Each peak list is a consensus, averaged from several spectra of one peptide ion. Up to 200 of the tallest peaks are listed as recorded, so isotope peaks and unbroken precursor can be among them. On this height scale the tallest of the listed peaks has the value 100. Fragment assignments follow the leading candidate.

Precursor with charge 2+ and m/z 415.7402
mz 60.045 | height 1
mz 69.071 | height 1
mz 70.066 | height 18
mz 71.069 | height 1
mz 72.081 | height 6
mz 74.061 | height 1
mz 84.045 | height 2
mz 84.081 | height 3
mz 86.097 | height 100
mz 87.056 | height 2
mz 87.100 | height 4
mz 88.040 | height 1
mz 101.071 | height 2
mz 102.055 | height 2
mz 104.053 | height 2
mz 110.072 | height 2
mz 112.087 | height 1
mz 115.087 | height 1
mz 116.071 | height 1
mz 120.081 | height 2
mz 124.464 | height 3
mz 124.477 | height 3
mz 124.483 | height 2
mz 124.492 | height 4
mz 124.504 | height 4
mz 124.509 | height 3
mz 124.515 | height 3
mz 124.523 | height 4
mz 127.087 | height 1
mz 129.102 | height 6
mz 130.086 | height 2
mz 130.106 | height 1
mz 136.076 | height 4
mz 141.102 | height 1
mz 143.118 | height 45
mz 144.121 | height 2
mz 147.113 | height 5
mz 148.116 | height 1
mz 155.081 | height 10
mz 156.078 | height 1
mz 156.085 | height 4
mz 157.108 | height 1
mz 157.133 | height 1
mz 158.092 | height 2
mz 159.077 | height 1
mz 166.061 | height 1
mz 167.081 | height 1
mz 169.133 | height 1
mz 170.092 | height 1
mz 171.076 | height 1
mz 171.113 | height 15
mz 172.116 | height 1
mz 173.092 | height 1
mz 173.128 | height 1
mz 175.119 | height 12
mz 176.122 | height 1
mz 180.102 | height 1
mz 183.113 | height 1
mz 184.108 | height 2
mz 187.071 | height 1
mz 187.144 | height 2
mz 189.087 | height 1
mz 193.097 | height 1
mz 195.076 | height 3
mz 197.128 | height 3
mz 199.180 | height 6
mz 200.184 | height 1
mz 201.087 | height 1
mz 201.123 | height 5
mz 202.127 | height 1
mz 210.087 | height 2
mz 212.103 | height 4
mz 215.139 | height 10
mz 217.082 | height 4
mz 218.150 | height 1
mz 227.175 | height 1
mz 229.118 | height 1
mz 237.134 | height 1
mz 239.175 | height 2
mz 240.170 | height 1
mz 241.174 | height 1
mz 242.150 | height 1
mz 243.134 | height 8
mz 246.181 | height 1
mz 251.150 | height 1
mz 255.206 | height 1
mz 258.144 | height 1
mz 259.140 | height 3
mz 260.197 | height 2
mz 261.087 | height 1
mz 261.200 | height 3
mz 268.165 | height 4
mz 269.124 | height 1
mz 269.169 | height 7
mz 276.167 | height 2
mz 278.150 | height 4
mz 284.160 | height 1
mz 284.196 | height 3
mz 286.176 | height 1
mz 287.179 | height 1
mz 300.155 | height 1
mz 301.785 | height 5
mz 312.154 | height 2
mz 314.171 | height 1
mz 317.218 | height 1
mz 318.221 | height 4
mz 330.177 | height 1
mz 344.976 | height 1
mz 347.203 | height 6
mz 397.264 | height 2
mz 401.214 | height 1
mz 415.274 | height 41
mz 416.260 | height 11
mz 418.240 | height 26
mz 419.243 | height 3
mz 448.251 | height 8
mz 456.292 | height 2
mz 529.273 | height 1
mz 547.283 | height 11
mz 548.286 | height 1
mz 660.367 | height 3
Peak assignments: 86.097 (imm(L/I)) | 143.118 (a2) | 418.240 (y4) | 171.113 (b2) | 175.119 (y1) | 547.283 (y5) | 215.139 (int(LE-CO)) | 155.081 (int(AT-H2O)) | 243.134 (int(LE)) | 199.180 (int(LL-CO)) | 347.203 (y3) | 87.100 (imm(L/I) 13C) | 284.196 (b3) | 259.140 (y2-NH3) | 660.367 (y6) | 419.243 (y4 13C) | 84.045 (imm(E-H2O)) | 102.055 (imm(E)) | 158.092 (y1-NH3) | 276.167 (y2) | 144.121 (a2 13C) | 529.273 (y5-H2O) | 227.175 (int(LL)) | 548.286 (y5 13C) | 314.171 (int(LEA)) | 330.177 (y3-NH3) | 112.087 (imm(R-NH3)) | 74.061 (imm(T)) | 173.092 (int(AT)) | 200.184 (int(LL-CO) 13C) | 401.214 (y4-NH3) | 172.116 (b2 13C) | 201.087 (int(EA)) | 176.122 (y1 13C) | 157.108 (y1-H2O)
Candidates, best first:
#1 GLLEAATR (99%)
Molecular formula: C35H63N11O12 | Matched intensity: 55% | Bonds covered: 6 of 7 | Protein match: KDP operon transcriptional regulatory protein KdpE (kdpE, P21866) | Position in protein: 37-44 | Taxon: Escherichia coli | Stretches of unproven order: G1-L2

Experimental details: The sample originates from Escherichia coli. Ion dissociation was performed by HCD.